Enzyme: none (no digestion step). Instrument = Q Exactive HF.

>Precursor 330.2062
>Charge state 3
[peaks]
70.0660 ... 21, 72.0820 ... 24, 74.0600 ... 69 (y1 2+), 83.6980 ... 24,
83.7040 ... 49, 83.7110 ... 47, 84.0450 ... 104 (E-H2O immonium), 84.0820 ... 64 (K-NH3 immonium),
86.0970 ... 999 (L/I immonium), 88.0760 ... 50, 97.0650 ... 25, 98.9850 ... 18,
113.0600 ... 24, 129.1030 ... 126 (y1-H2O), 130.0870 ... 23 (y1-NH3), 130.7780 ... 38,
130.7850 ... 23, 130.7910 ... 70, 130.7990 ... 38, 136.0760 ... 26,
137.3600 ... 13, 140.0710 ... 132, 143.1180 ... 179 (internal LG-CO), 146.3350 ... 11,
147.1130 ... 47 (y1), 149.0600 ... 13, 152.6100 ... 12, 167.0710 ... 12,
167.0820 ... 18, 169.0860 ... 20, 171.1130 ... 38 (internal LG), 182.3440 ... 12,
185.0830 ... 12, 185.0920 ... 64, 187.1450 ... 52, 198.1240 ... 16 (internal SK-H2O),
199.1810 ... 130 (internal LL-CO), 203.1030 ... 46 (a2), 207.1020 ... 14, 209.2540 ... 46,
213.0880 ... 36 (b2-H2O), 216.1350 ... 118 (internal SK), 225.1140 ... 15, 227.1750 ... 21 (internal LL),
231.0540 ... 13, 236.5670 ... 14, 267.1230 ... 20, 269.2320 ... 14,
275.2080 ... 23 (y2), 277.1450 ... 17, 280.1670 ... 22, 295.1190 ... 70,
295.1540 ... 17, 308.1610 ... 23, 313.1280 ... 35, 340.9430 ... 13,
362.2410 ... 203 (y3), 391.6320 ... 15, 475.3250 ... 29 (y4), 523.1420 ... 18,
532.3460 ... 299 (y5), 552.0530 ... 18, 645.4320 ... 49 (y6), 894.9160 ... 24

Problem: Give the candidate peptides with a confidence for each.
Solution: ETLLGISKK - 99%

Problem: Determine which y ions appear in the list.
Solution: y1, y2, y3, y4, y5 and y6.

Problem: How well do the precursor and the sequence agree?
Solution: Against the calculated m/z of 330.2061, the error is +0.3 ppm.

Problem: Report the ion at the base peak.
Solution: That's L/I immonium at m/z 86.0970, in other words the immonium ion of leucine or isoleucine.